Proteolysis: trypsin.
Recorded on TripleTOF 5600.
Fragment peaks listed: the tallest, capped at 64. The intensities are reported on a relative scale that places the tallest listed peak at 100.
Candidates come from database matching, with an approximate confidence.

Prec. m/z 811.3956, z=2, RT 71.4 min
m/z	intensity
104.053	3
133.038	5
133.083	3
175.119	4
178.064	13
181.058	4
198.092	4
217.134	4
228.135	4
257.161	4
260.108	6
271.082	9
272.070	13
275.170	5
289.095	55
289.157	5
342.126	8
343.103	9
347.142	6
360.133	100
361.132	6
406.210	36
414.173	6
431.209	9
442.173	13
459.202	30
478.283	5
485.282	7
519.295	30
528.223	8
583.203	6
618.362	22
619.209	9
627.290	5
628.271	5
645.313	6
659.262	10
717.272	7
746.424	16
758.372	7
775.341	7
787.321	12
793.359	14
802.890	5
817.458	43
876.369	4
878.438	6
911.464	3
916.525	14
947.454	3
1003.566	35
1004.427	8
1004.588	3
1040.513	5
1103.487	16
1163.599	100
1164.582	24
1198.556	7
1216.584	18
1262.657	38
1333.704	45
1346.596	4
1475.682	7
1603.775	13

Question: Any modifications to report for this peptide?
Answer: Reportable modification: yes; carbamidomethylation on C1 and carbamidomethylation on C5.

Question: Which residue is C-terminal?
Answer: Lysine [K].

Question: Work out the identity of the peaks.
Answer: 275.170 (y2 +QK); 406.210 (y3 +M); 519.295 (y4 +I); 618.362 (y5 +V); 746.424 (y6 +Q); 817.458 (y7 +A); 916.525 (y8 +V); 1003.566 (y9 +S); 1163.599 (y10 +C[Carbamidomethyl]); 1262.657 (y11 +V); 1333.704 (y12 +A); 289.095 (b2 +C[Carbamidomethyl]Q); 360.133 (b3 +A); 459.202 (b4 +V); 876.369 (b8); 1004.427 (b9 +Q); 1103.487 (b10 +V); 1216.584 (b11 +I); 1475.682 (b13 +MQ); 257.161 (y2-H2O); 271.082 (b2-H2O); 272.070 (b2-NH3); 342.126 (b3-H2O); 343.103 (b3-NH3); 442.173 (b4-NH3); 787.321 (b7-H2O); 1198.556 (b11-H2O); 431.209 (a4); 802.890 (precursor-NH3 2+); 228.135 (internal QV); 104.053 (imm(M))

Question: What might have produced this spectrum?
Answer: C[Carbamidomethyl]QAVC[Carbamidomethyl]SVAQVIMQK
Reliability: secure

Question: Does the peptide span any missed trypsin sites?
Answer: It has none.